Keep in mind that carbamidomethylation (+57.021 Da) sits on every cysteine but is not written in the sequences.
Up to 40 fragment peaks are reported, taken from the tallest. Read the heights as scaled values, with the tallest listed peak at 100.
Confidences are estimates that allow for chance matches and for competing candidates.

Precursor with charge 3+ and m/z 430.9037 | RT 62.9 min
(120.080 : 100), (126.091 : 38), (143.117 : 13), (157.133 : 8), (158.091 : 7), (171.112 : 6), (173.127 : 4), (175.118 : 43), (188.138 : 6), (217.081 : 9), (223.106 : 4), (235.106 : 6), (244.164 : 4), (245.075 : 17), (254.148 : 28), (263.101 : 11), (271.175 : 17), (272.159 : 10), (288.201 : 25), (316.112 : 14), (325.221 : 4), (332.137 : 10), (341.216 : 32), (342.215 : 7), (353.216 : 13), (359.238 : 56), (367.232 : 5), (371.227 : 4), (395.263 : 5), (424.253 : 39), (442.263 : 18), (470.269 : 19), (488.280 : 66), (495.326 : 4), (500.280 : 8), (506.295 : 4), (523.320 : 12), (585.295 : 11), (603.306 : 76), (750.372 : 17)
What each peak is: 120.080 [immonium F]; 158.091 [y1-17]; 171.112 [b3^2]; 175.118 [y1]; 217.081 [int. DE-28]; 235.106 [int. FD-28]; 245.075 [int. DE]; 263.101 [int. FD]; 271.175 [y2-17]; 288.201 [y2]; 316.112 [int. DEA]; 341.216 [b3]; 342.215 [y3-17]; 359.238 [y3]; 424.253 [b4-18]; 442.263 [b4]; 470.269 [y4-18]; 488.280 [y4]; 523.320 [b5-18]; 585.295 [y5-18]; 603.306 [y5]; 750.372 [y6]
Suggested sequence: [+42.0106]-GLKTVFDEAIR, 55% / GLK[+42.0106]TVFDEAIR, 30%
The site of the modification is ambiguous.

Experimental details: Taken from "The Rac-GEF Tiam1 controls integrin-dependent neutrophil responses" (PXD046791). The sample analysed here came from Mus musculus. Sample details: material: neutrophils; treatment: fMLP; bait GST-Rac1-G15A; extract: GST-Rac1-G15A pull-down, high-pH reversed-phase fractions. Digestion of the proteins employed trypsin. The mass spectrometer used was Orbitrap Fusion Lumos, with HCD as the fragmentation method.